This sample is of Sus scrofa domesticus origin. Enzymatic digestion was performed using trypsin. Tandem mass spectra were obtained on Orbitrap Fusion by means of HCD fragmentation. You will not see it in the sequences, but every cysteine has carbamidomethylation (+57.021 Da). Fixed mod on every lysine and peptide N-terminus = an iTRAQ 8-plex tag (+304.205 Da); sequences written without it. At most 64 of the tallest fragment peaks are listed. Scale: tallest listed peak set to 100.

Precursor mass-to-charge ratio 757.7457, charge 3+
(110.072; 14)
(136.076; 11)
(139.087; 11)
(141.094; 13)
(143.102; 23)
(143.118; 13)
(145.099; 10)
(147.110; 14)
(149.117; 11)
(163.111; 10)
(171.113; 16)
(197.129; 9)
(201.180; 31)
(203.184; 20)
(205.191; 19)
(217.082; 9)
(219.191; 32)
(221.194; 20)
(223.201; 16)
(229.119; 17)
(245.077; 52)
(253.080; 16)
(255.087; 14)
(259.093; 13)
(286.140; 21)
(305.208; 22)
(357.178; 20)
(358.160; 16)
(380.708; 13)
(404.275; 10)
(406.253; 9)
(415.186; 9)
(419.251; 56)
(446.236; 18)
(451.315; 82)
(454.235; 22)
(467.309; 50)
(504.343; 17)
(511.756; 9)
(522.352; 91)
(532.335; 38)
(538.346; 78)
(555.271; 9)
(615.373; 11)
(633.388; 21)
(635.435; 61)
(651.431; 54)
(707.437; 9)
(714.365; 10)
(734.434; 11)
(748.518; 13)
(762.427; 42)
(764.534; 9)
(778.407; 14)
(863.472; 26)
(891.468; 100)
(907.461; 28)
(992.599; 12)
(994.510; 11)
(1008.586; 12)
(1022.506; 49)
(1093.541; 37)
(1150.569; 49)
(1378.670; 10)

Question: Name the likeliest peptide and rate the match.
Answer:
#1 NLTEEM(+15.99)AGLDEIIAK	very strong

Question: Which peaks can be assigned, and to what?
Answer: b5 at 891.47 | y2 at 522.35 | y1 at 451.32 | y3 at 635.44 | b1 at 419.25 | b4 at 762.43 | b2 at 532.34 | a5 at 863.47 | b3 at 633.39 | internal GLD at 286.14 | internal AGLD at 357.18 | a2 at 504.34 | internal LDE at 358.16 | y4 at 748.52 | b3-18 at 615.37 | a4 at 734.43

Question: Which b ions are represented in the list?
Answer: b1, b2, b3, b4 and b5.

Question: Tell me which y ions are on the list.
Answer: y1, y2, y3 and y4.

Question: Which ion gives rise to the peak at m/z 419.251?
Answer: m/z 419.251 is identified as b1, representing the first residue (N), charge 1+.

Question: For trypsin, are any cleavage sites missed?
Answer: There are none.